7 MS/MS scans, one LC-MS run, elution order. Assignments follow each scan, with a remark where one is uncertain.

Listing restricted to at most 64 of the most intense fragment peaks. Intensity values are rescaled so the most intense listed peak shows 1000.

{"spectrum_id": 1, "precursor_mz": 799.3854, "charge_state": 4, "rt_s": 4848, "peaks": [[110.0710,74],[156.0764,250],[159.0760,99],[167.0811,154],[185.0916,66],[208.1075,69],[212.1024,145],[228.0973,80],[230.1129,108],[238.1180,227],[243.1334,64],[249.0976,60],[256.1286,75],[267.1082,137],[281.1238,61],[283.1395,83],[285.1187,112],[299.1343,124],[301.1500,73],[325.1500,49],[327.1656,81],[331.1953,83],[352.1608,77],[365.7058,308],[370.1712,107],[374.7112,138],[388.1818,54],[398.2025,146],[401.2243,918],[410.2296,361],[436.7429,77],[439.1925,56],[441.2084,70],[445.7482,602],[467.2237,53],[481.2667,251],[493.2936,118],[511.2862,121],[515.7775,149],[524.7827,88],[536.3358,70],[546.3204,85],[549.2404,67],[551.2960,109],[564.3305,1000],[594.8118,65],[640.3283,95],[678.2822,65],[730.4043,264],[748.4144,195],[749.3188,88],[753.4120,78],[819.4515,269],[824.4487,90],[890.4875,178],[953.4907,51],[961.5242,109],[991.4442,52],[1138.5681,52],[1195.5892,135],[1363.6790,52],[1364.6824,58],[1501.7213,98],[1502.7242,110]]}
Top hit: (tmtpro)-STAPSAAAS(ph)ASASAAASSPAGGGAEALELLEH - fairly high, 85%; alternatively other - very low, 15%
Formula: C124[13C]7H214N35[15N]2O53P
Source protein: Transcription intermediary factor 1-beta (TRIM28, Q13263)
Fragment assignments: [(110.07, "imm H"), (156.08, "y1"), (212.10, "internal SAA-18"), (230.11, "internal SAA"), (238.12, "internal APS-18"), (256.13, "internal APS"), (267.11, "y2-18"), (283.14, "internal PAGG"), (285.12, "y2"), (301.15, "internal SAAA"), (327.17, "internal APSA"), (398.20, "y3"), (493.29, "b2"), (511.29, "y4"), (536.34, "a3"), (546.32, "b3-18"), (564.33, "b3"), (640.33, "y5"), (730.40, "b5-18"), (748.41, "b5"), (753.41, "y6"), (819.45, "b6"), (824.45, "y7"), (890.49, "b7"), (953.49, "y8"), (961.52, "b8"), (1138.57, "y11"), (1195.59, "y12"), (1363.68, "y14"), (1364.68, "y14+i")]

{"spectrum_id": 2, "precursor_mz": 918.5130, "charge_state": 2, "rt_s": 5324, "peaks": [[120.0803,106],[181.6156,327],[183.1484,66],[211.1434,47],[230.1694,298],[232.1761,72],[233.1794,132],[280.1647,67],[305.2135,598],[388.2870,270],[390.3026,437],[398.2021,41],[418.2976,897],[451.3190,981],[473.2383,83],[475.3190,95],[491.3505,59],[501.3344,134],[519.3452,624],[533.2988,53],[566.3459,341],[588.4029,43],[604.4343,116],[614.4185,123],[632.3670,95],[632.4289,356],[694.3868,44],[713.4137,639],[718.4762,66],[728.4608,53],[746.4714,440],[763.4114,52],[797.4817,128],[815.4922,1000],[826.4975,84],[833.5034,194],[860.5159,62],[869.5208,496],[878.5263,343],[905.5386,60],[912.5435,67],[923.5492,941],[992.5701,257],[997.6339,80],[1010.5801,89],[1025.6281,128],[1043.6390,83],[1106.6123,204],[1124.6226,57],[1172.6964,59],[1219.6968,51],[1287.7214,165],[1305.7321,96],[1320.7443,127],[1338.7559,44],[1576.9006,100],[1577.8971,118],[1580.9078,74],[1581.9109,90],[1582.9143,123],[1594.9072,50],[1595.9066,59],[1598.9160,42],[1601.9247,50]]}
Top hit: (tmtpro)-LTLNS(ph)PIFDK(tmtpro) - high, 99%
Formula: C69[13C]14H137N14[15N]4O25P
Source protein: Cyclin-dependent kinase 16 (CDK16, Q00536)
Fragment assignments: [(120.08, "imm F"), (183.15, "internal PI-28"), (211.14, "internal PI"), (305.21, "whole tag"), (390.30, "a1"), (418.30, "b1"), (451.32, "y1"), (473.24, "internal PIFD"), (491.35, "a2"), (501.33, "b2-18"), (519.35, "b2"), (566.35, "y2"), (604.43, "a3"), (614.42, "b3-18"), (632.43, "b3"), (713.41, "y3"), (718.48, "a4"), (728.46, "b4-18"), (746.47, "b4"), (815.49, "b5-98"), (826.50, "y4"), (869.52, "precursor-98^2"), (905.54, "y5-18"), (912.54, "b6-98"), (923.55, "y5"), (992.57, "y6-98"), (1025.63, "b7-98"), (1106.61, "y7-98"), (1172.70, "b8-98"), (1219.70, "y8-98"), (1287.72, "b9-98"), (1320.74, "y9-98")]

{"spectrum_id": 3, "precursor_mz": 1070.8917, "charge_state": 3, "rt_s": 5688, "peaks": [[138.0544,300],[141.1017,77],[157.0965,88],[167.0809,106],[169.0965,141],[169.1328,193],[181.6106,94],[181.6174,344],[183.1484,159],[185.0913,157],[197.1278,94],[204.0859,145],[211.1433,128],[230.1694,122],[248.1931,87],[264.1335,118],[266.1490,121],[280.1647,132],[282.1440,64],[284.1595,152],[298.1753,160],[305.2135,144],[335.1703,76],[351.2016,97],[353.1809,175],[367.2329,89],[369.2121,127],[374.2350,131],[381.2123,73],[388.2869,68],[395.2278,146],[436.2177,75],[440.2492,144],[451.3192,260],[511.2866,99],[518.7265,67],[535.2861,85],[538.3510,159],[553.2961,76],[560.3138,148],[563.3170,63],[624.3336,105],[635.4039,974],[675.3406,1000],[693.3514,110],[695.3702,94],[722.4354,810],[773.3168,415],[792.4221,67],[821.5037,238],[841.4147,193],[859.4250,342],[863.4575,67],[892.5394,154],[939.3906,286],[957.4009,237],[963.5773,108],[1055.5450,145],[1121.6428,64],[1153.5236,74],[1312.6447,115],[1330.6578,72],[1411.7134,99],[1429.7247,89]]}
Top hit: (tmtpro)-S(ph)WDPSPVSSTVPAPSPLSAAAVSPSK(tmtpro) - high, 99%
Formula: C128[13C]14H227N30[15N]4O47P
Source protein: Reticulon-4 (RTN4, Q9NQC3)
Fragment assignments: [(141.10, "internal PA-28"), (157.10, "internal PS-28"), (167.08, "internal PS-18"), (169.10, "internal PA"), (169.13, "internal PV-28"), (183.15, "internal PL-28"), (185.09, "internal PS"), (197.13, "internal PV"), (211.14, "internal PL"), (264.13, "internal PSP-18"), (266.15, "internal PAP"), (280.16, "internal TVP-18"), (282.14, "internal PSP"), (284.16, "internal SPV"), (298.18, "internal TVP"), (305.21, "whole tag"), (353.18, "internal PAPS"), (369.21, "internal TVPA"), (381.21, "internal PSPV"), (395.23, "internal PSPL"), (440.25, "internal PLSAA"), (451.32, "y1"), (511.29, "internal PLSAAA"), (538.35, "y2"), (553.30, "internal PSPLSA"), (560.31, "b2-98"), (563.32, "internal PAPSPL"), (635.40, "y3"), (675.34, "b3-98"), (722.44, "y4"), (773.32, "b3"), (821.50, "y5"), (859.43, "b5-98"), (892.54, "y6"), (939.39, "b5-18"), (957.40, "b5"), (963.58, "y7"), (1055.55, "b7-98"), (1121.64, "y9"), (1153.52, "b7"), (1330.66, "b10-98"), (1429.72, "b11-98")]

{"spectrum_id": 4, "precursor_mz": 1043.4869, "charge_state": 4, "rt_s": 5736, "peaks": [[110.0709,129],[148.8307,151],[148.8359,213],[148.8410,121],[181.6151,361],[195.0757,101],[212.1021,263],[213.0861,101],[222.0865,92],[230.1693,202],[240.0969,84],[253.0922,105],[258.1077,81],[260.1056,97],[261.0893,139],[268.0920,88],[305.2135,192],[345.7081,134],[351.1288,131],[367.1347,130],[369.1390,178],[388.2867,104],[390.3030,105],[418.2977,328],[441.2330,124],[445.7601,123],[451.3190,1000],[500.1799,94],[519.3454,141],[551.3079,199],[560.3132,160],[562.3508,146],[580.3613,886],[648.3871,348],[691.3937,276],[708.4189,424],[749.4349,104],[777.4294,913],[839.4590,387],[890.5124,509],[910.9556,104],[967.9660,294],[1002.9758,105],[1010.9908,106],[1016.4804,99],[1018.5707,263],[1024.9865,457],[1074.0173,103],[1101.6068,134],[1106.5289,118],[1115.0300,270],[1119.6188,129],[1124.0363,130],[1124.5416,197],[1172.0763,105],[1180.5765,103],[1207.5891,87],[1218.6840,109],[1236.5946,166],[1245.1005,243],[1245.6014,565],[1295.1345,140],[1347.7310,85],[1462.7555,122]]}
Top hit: (tmtpro)-LTEELQTVEN(deam)GY(ph)HDNPTLEVMETSSEMQEK(tmtpro) - medium, 80%; alternatively other - very low, 20%
Fragment assignments: [(110.07, "imm H"), (212.10, "internal NP"), (240.10, "internal QE-18"), (253.09, "internal HD"), (258.11, "internal QE"), (260.11, "internal MQ"), (261.09, "internal ME"), (305.21, "whole tag"), (345.71, "y3-18^2"), (367.13, "internal HDN"), (390.30, "a1"), (418.30, "b1"), (441.23, "internal PTLE"), (451.32, "y1"), (519.35, "b2"), (562.35, "y2-18"), (580.36, "y2"), (648.39, "b3"), (691.39, "y3-17"), (708.42, "y3"), (749.43, "a4"), (777.43, "b4"), (839.46, "y4"), (890.51, "b5"), (1018.57, "b6"), (1101.61, "b7-18"), (1119.62, "b7"), (1218.68, "b8"), (1347.73, "b9"), (1462.76, "b10")]

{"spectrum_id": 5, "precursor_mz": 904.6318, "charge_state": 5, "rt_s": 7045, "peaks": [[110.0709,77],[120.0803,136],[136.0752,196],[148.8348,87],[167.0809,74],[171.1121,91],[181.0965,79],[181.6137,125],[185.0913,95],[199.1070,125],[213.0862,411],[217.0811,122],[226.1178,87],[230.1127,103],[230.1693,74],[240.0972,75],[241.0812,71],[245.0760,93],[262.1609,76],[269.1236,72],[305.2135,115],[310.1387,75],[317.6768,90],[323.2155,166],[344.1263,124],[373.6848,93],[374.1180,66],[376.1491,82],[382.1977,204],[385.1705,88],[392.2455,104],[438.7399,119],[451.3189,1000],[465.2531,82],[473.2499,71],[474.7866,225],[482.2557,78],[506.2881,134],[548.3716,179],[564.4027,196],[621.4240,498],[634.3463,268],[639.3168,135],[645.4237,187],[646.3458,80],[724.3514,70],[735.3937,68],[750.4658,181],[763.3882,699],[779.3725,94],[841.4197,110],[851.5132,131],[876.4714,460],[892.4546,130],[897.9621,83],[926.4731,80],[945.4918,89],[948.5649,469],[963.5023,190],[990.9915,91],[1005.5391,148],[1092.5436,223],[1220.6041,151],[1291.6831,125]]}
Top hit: (tmtpro)-SNQELSEQGTSFSQ(deam)TC(cam)LTQFLEDEYPDMPTEGIK(tmtpro) - low, 40%; alternatively (tmtpro)-SNQELSEQGTSFSQTC(cam)LTQ(deam)FLEDEYPDMPTEGIK(tmtpro) - low, 40%; alternatively (tmtpro)-SNQELSEQGTSFSQTC(cam)LTQFLEDEYPDMPTEGIK(tmtpro) selected as M+1 - very low, 10%
Source protein: Large ribosomal subunit protein mL44 (MRPL44, Q9H9J2)
Fragment assignments for the first candidate: [(120.08, "imm F"), (136.08, "imm Y"), (171.11, "internal GI"), (181.10, "internal PT-18"), (185.09, "internal PD-28"), (199.11, "internal PT"), (213.09, "internal PD"), (217.08, "internal SE"), (230.11, "internal TQ"), (245.08, "internal ED"), (305.21, "whole tag"), (344.13, "internal PDM"), (374.12, "internal EDE"), (376.15, "internal YPD"), (385.17, "internal PTEG"), (392.25, "b1"), (451.32, "y1"), (474.79, "y6^2"), (506.29, "b2"), (564.40, "y2"), (621.42, "y3"), (634.35, "b3"), (646.35, "y9^2"), (735.39, "a4"), (750.47, "y4"), (763.39, "b4"), (851.51, "y5"), (876.47, "b5"), (945.49, "b6-18"), (948.56, "y6"), (963.50, "b6"), (1092.54, "b7"), (1220.60, "b8"), (1291.68, "y9")]

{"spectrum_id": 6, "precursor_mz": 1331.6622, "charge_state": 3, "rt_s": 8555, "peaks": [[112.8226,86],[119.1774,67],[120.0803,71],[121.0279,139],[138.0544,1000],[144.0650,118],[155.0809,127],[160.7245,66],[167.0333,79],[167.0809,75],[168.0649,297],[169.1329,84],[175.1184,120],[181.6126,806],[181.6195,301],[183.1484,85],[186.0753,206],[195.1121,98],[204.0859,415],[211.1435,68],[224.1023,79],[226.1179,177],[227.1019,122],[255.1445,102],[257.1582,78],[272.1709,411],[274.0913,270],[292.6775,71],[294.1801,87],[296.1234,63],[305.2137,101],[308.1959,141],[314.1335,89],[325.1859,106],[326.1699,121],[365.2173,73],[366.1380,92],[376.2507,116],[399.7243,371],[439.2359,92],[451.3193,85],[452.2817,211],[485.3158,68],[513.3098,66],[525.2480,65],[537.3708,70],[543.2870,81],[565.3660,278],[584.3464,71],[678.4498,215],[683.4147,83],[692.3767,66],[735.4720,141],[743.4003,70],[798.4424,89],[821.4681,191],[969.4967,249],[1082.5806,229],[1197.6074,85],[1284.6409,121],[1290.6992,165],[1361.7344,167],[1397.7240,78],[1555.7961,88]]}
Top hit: (tmtpro)-FLLGPSGGAGEAPGS(ph)PDTEQALSALSDLPESLAAEPR selected as M+1 - medium, 75%; alternatively (tmtpro)-FLLGPSGGAGEAPGSPDT(ph)EQALSALSDLPESLAAEPR selected as M+1 - very low, 10%; alternatively other - very low, 15%
Source protein: Formin-2 (FMN2, Q9NZ56)
Fragment assignments for the first candidate: [(120.08, "imm F"), (175.12, "y1"), (226.12, "internal APG"), (255.14, "y2-17"), (272.17, "y2"), (296.12, "internal PDT-18"), (305.21, "whole tag"), (314.13, "internal PDT"), (326.17, "internal DLP"), (452.28, "b1"), (537.37, "a2"), (543.29, "y5"), (565.37, "b2"), (678.45, "b3"), (735.47, "b4"), (743.40, "y7"), (969.50, "y9"), (1082.58, "y10"), (1197.61, "y11"), (1284.64, "y12"), (1290.70, "b11"), (1361.73, "b12"), (1397.72, "y13"), (1555.80, "y15")]

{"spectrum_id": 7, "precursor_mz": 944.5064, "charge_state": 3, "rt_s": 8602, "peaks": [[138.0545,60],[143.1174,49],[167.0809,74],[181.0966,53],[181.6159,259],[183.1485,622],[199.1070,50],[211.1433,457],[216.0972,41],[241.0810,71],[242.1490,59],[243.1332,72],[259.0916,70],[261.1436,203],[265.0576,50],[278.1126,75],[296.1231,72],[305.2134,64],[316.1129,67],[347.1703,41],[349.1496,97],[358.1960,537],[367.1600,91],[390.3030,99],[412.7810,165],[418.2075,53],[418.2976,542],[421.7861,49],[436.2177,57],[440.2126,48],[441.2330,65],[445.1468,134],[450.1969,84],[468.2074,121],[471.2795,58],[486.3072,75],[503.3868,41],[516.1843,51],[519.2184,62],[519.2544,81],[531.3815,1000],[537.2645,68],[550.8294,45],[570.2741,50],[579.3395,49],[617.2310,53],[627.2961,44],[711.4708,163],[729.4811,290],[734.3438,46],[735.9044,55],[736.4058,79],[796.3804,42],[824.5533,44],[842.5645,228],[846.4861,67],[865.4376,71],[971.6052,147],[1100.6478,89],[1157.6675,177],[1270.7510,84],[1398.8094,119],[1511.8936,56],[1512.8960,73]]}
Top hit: (tmtpro)-IIPTLEEGLQLPS(ph)PTATSQLPLE - medium, 70%; alternatively (tmtpro)-IIPTLEEGLQLPSPTATS(ph)QLPLE - very low, 10%; alternatively (tmtpro)-IIPTLEEGLQLPSPTAT(ph)SQLPLE - very low, 10%; alternatively (tmtpro)-IIPTLEEGLQLPSPT(ph)ATSQLPLE - very low, 10%
Source protein: Heterogeneous nuclear ribonucleoprotein K (HNRNPK, P61978)
Fragment assignments for the first candidate: [(181.10, "internal PT-18"), (183.15, "internal IP-28"), (199.11, "internal PT"), (211.14, "internal IP"), (216.10, "internal SQ"), (241.08, "internal EE-18"), (242.15, "internal LQ"), (243.13, "y2-18"), (259.09, "internal EE"), (261.14, "y2"), (265.06, "internal PS(ph)"), (305.21, "whole tag"), (316.11, "internal EEG"), (358.20, "y3"), (390.30, "a1"), (418.30, "b1"), (441.23, "internal PTLE"), (471.28, "y4"), (503.39, "a2"), (531.38, "b2"), (570.27, "internal PTLEE"), (627.30, "internal PTLEEG"), (711.47, "b4-18"), (729.48, "b4"), (824.55, "b5-18"), (842.56, "b5"), (971.61, "b6"), (1100.65, "b7"), (1157.67, "b8"), (1270.75, "b9"), (1398.81, "b10"), (1511.89, "b11"), (1512.90, "b11+i")]

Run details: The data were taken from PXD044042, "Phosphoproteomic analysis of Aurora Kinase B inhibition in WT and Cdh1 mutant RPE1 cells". Taxon: Homo sapiens. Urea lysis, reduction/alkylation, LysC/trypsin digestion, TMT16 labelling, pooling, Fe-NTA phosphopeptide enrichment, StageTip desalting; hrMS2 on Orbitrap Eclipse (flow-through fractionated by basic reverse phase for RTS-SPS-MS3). The enzyme used for digestion was trypsin. Mass spectrometer: Orbitrap Eclipse. Fragmentation method: HCD.